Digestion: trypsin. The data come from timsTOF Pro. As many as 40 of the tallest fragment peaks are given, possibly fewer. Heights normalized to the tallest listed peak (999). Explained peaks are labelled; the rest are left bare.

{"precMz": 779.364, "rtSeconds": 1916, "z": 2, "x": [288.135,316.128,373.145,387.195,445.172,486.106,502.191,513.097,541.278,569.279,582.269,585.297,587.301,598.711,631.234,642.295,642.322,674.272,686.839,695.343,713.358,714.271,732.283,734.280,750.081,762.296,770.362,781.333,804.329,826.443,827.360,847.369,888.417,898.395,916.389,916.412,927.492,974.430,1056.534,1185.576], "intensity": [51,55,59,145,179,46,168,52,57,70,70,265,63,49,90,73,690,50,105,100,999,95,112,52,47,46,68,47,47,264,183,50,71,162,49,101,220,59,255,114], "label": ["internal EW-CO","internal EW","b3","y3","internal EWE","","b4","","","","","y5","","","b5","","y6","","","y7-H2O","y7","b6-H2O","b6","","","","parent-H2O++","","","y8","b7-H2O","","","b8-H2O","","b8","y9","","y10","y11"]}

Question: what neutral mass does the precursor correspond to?
Mass (neutral) 1556.713 Da, computed as (m/z − 1.00728) × 2.

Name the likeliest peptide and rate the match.
GEWEETIAGPTPDR, 99%

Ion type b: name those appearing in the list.
b3, b4, b5, b6 and b8.

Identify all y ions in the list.
y3, y5, y6, y7, y8, y9, y10 and y11.